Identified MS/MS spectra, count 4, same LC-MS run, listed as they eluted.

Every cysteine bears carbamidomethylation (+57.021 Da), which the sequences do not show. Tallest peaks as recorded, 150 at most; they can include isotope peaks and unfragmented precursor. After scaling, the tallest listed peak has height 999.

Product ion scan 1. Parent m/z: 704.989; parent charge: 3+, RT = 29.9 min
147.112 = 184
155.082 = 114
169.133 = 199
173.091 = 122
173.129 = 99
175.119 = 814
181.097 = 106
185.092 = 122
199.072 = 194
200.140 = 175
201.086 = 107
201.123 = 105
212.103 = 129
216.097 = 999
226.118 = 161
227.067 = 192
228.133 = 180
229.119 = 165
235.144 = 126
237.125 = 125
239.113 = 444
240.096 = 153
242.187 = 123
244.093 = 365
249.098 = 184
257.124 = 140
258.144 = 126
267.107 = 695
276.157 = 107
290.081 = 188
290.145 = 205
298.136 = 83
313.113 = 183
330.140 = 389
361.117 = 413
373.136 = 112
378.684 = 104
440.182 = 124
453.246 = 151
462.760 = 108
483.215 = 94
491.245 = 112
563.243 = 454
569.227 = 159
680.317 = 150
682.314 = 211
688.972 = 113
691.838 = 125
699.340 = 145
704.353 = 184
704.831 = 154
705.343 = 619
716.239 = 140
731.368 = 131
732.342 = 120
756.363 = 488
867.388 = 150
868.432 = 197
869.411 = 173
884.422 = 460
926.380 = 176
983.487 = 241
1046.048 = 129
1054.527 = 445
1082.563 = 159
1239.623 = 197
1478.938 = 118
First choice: TNNLCEAANAAVQGHASQEK - 0.90
Molecular formula: C84H137N29O33S
Matched intensity: 35%
Source protein: Talin-1 (TLN1, Q9Y490)
Fragment matches:
y1 147.112
y2 276.157
y4 491.245
y6 699.340
y7 756.363
y7++ 378.684
y8 884.422
y9 983.487
y10 1054.527
b2 216.097
b3 330.140
y2-H2O 258.144
y6-NH3 682.314
y8-NH3 867.388
b2-NH3 199.072
b3-NH3 313.113
int AAN 257.124
int CEA 361.117

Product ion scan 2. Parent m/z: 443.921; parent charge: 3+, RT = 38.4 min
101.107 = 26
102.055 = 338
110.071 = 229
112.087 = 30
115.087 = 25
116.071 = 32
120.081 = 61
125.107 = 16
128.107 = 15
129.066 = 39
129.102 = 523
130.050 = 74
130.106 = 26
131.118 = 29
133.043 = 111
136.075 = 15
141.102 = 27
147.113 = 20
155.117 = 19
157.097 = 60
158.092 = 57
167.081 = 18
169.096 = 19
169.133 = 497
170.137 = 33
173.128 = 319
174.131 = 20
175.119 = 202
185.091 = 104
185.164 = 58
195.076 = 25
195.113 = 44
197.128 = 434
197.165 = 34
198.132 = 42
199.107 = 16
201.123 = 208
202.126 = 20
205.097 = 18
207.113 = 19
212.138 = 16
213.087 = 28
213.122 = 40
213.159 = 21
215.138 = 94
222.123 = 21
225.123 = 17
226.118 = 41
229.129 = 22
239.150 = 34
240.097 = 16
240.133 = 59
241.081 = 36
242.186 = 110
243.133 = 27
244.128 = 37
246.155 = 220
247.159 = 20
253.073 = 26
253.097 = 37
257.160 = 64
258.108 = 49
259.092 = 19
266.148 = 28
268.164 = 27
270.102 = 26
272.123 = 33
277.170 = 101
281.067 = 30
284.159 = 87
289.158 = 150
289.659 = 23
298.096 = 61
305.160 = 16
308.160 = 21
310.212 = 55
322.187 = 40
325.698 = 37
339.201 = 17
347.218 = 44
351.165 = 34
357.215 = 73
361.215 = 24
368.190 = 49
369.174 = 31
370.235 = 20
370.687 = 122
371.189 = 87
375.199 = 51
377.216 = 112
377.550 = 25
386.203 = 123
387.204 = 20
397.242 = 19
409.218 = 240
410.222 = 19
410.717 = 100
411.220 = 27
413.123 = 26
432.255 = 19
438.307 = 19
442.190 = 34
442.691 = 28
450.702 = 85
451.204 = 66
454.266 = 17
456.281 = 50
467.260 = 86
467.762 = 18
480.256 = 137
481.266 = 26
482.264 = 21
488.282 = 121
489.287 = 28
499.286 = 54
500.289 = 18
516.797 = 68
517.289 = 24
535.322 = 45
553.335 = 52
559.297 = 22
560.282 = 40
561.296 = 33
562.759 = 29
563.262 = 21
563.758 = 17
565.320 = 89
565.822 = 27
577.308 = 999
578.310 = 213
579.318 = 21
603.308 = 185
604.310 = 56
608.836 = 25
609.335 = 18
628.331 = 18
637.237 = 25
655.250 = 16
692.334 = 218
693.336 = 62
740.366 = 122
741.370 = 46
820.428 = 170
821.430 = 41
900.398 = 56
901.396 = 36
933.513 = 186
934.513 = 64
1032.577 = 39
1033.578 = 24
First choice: ISPVLKDPASFR - 0.99
Molecular formula: C61H100N16O17
Matched intensity: 43%
Source protein: Adenine phosphoribosyltransferase (APRT, P07741)
Fragment matches:
y1 175.119
y2 322.187
y3 409.218
y4 480.256
y5 577.308
y5++ 289.158
y6 692.334
y7 820.428
y7++ 410.717
y8 933.513
y8++ 467.260
y9 1032.577
y9++ 516.797
y10++ 565.320
y10+++ 377.216
y11++ 608.836
b2 201.123
b4 397.242
y1-NH3 158.092
y2-NH3 305.160
y5-H2O 559.297
y5-NH3 560.282
a2 173.128
int SPV-H2O 266.148
int SPV 284.159
int PVL 310.212
int LKD 357.215
int PVLK 438.307
int LKDP 454.266
int VLKD 456.281
int PVLKD 553.335
Imm-K 101.107
Imm-R-NH3 112.087
Imm-F 120.081
a2 isotope 174.131
b2 isotope 202.126
y5++ isotope 289.659
y10+++ isotope 377.550
y3 isotope 410.222
y7++ isotope 411.220
y8++ isotope 467.762
y10++ isotope 565.822
y5 isotope 578.310
y5 2nd isotope 579.318
y11++ isotope 609.335
y6 isotope 693.336
y7 isotope 821.430
y8 isotope 934.513
y9 isotope 1033.578
Apparently also in the isolation window: KQELEEICHDLEAR, 4+, precursor 443.22. Ions: y2 246.155, b2 257.160, y3 375.199, b3 386.203, y4 488.282, b4 499.286, y5 603.308, b5 628.331, y6 740.366, y7 900.398

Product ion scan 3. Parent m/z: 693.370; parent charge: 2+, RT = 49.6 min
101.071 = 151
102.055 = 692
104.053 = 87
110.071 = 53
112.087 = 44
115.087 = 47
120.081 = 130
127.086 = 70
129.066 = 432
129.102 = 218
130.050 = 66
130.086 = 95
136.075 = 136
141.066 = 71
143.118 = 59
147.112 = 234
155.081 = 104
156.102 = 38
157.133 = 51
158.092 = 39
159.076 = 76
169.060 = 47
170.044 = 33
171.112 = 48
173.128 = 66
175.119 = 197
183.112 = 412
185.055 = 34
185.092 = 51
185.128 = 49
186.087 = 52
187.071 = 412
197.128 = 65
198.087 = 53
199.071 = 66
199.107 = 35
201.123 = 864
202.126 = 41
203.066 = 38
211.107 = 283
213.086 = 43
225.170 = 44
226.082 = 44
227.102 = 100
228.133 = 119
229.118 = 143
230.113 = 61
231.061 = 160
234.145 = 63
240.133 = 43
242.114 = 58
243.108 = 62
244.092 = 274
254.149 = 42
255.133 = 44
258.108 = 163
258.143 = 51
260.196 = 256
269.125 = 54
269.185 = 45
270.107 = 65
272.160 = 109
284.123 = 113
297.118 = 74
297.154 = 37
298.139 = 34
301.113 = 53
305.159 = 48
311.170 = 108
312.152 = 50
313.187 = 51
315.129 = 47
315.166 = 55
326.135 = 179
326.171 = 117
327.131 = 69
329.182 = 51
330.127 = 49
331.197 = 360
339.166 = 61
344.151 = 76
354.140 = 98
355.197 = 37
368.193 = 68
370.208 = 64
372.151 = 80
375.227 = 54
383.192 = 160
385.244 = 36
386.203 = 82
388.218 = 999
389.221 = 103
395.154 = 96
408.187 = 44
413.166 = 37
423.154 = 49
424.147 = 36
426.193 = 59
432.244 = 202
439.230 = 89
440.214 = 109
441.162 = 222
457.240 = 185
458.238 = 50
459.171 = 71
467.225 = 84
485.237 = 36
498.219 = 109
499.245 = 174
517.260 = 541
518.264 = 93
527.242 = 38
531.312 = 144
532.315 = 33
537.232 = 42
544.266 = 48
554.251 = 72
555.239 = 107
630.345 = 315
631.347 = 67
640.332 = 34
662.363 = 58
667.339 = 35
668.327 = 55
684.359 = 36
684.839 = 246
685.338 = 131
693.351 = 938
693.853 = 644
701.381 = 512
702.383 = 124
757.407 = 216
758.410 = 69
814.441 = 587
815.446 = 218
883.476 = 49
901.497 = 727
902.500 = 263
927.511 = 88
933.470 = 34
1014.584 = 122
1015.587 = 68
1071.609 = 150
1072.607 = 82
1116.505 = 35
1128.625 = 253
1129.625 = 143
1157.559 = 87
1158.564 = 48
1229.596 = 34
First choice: AGEGGLSLAIEGPSK - 0.90
Molecular formula: C59H100N16O22
Matched intensity: 45%
Source protein: Filamin-A (FLNA, P21333)
Fragment matches:
y1 147.112
y2 234.145
y3 331.197
y4 388.218
y5 517.260
y6 630.345
y7 701.381
y9 901.497
y10 1014.584
y11 1071.609
y12 1128.625
b2 129.066
b3 258.108
b4 315.129
b5 372.151
b6 485.237
y1-H2O 129.102
y1-NH3 130.086
y3-H2O 313.187
y4-H2O 370.208
y5-H2O 499.245
b4-H2O 297.118
b5-H2O 354.140
b6-H2O 467.225
b7-H2O 554.251
b8-H2O 667.339
a2 101.071
a3 230.113
a6 457.240
precursor-H2O++ 684.359
int GEG-H2O 226.082
int GGL 228.133
int GLS-H2O 240.133
int GPS 242.114
int GEG 244.092
int SLA-H2O 254.149
int GLS 258.143
int SLA 272.160
int EGP 284.123
int GEGG 301.113
int GGLS 315.166
int LSLA 385.244
Imm-E 102.055
y4 isotope 389.221
a6 isotope 458.238
y5 isotope 518.264
y6 isotope 631.347
y7 isotope 702.383
y9 isotope 902.500
y10 isotope 1015.587
y11 isotope 1072.607
y12 isotope 1129.625

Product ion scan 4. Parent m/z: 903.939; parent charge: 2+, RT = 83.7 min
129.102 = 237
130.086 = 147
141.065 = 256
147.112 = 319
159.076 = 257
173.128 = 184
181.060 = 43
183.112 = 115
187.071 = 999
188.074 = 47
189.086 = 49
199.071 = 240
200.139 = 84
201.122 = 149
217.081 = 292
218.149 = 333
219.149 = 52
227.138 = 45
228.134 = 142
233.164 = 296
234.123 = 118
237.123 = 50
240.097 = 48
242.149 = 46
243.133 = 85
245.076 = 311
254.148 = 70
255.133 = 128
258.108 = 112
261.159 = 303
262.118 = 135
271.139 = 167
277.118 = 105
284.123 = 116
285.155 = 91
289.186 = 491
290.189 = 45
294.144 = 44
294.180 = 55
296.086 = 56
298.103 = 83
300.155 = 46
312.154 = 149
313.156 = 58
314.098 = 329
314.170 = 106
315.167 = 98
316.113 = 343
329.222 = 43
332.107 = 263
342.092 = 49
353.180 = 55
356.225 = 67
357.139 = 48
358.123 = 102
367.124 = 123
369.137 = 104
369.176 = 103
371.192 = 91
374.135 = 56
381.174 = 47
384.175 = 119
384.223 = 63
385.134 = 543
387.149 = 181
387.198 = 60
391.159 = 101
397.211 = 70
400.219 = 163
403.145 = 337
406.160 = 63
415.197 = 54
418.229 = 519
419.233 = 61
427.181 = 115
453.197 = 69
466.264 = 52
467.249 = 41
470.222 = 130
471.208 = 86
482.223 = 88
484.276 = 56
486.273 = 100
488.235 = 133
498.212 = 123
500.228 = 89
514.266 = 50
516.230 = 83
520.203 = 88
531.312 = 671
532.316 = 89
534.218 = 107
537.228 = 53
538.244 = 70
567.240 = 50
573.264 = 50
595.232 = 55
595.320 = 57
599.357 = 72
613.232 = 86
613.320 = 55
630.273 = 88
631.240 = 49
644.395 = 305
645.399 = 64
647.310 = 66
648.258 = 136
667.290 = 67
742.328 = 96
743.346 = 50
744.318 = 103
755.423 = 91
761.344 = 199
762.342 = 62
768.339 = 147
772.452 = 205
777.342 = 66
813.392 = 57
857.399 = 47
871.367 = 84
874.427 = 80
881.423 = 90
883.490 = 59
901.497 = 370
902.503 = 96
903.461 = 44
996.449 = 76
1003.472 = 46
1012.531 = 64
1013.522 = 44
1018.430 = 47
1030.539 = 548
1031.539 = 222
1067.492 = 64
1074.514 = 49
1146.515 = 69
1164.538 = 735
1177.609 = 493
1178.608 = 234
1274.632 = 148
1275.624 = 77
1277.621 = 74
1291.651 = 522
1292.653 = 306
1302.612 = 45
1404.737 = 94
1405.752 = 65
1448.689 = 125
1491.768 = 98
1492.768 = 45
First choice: ADESLNFEEQILEAAK - 0.99
Molecular formula: C78H123N19O30
Matched intensity: 64%
Source protein: Talin-1 (TLN1, Q9Y490)
Fragment matches:
y1 147.112
y2 218.149
y3 289.186
y4 418.229
y5 531.312
y6 644.395
y7 772.452
y8 901.497
y9 1030.539
y10 1177.609
y11 1291.651
y12 1404.737
y13 1491.768
b2 187.071
b3 316.113
b4 403.145
b5 516.230
b6 630.273
b7 777.342
y1-H2O 129.102
y1-NH3 130.086
y2-H2O 200.139
y2-NH3 201.122
y4-H2O 400.219
y7-NH3 755.423
y8-H2O 883.490
y9-H2O 1012.531
y11-NH3 1274.632
b3-H2O 298.103
b4-H2O 385.134
a2 159.076
a5 488.235
int ES-CO 189.086
int ES-H2O 199.071
int ES 217.081
int LN 228.134
int NF-CO 234.123
int EQ-H2O 240.097
int QI 242.149
int LE 243.133
int DE 245.076
int EQ 258.108
int NF 262.118
int FE 277.118
int DES-H2O 314.098
int LEA 314.170
int SLN 315.167
int DES 332.107
int EQI-H2O 353.180
int EEQ-H2O 369.137
int EQI 371.192
int EEQ 387.149
int NFE 391.159
int FEE 406.160
int EQIL 484.276
int NFEE 520.203
int FEEQ 534.218
b2 isotope 188.074
y3 isotope 290.189
y4 isotope 419.233
y5 isotope 532.316
y6 isotope 645.399
y8 isotope 902.503
y9 isotope 1031.539
y10 isotope 1178.608
y11 isotope 1292.653
y12 isotope 1405.752
y13 isotope 1492.768

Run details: Sample: Homo sapiens. These are HCD spectra.